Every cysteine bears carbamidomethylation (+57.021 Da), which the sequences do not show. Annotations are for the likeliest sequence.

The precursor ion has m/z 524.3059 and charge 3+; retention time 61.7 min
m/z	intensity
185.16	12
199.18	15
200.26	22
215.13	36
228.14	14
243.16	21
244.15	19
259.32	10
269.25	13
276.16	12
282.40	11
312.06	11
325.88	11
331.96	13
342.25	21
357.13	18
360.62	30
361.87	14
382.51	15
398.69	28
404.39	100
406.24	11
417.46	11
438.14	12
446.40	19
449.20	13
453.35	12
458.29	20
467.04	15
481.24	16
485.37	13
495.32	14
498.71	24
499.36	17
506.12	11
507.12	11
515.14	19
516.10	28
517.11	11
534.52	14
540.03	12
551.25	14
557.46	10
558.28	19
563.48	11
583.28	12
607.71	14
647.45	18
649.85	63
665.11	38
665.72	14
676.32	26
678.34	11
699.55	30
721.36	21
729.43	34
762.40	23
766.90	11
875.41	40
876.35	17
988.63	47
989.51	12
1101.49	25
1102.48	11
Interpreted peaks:
* 988.63 = y8
* 875.41 = y7
* 665.11 = y11++
* 215.13 = a2
* 729.43 = y12++
* 1101.49 = y9
* 762.40 = y6
* 243.16 = b2
* 647.45 = y5
* 357.13 = b3
* 876.35 = y7 M+1
* 551.25 = y9++
* 269.25 = y2
* 989.51 = y8 M+1
* 583.28 = b5 or b10++
* 406.24 = y3
* 1102.48 = y9 M+1
Top candidate: LENLLLLDLQHNK[+8.0142] (confidence 0.99)
Precursor error: -0.7 ppm; Bond coverage: 10 of 12; From protein: Proline and arginine rich end leucine rich repeat protein (PRELP, A0A8D0N186); Residues: 236-248; Precursor neutral mass: 1569.896 Da

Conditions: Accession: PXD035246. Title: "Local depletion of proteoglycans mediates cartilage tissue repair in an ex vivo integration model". Source species: Sus scrofa domesticus. Experimental condition: material: articular cartilage explant; medium: SILAC DMEM with 10% dialyzed FBS, heavy arginine and lysine. Proteins were proteolysed with trypsin. Data were collected with HCD fragmentation on Orbitrap Fusion Lumos. Fragments were measured at unit resolution, so match them within 0.5 m/z.